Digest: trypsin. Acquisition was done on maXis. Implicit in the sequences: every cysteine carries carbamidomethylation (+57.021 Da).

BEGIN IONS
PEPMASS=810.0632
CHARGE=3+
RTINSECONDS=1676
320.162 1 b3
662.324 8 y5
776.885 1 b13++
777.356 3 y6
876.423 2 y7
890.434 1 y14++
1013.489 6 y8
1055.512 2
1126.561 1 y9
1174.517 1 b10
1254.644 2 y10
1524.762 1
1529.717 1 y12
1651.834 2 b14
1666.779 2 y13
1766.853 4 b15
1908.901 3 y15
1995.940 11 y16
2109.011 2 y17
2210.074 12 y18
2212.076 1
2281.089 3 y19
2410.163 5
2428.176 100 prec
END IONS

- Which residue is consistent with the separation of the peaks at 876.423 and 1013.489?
  With a residue mass of 137.059, histidine (H) matches the gap of 137.066.

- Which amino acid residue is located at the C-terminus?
  Residue: arginine (R).

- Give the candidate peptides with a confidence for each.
  FATLSELHCDKLHVDPENFR (0.99)

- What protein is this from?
  Hemoglobin subunit beta (HBB, P68871), residues 86 to 105.

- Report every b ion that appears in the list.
  b3, b10, b13, b14 and b15.